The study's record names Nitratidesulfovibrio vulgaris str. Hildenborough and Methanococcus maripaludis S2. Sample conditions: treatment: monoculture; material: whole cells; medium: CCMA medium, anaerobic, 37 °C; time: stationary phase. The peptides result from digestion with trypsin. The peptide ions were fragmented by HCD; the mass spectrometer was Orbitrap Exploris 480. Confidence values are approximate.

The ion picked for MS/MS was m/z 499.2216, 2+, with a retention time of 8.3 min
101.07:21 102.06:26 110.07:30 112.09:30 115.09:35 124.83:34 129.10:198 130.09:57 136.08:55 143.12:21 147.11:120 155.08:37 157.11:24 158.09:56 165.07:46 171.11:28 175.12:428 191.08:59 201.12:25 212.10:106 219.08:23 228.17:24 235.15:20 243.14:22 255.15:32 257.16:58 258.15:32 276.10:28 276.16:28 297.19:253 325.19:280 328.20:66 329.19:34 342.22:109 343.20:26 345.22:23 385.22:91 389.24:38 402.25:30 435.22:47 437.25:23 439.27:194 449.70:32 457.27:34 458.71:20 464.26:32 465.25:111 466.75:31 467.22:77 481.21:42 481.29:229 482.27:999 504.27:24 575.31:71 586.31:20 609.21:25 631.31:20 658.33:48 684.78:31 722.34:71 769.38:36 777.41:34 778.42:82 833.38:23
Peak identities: 147.11 = y1 +K | 276.16 = y2 +E | 389.24 = y3 +L | 504.27 = y4 +D | 575.31 = y5 +A | 722.34 = y6 +M[+15.9949] | 276.10 = b2 +M[+15.9949]Q | 609.21 = b5 +M[+15.9949]AD | 129.10 = y1-H2O | 130.09 = y1-NH3 | 258.15 = y2-H2O | 833.38 = y7-NH3 | 212.10 = b2-CH4SO | 467.22 = precursor-CH4SO(2+) | 101.07 = Q immonium | 102.06 = E immonium
Match: M[+15.9949]QM[+15.9949]ADLEK - 0.90
Modifications: oxidation on M1 and oxidation on M3; Molecular formula: C39H68N10O16S2; Monoisotopic mass: 996.4256 Da; Precursor error: +3.0 ppm; Backbone bonds with an ion: 6 of 7; Protein match: DNA-directed RNA polymerase subunit Rpo1C (rpo1C, Q6LXI7); Protein positions: 1-8; Species: Methanococcus maripaludis; Observed mass: 996.429 Da; Order taken from the database: M1-Q2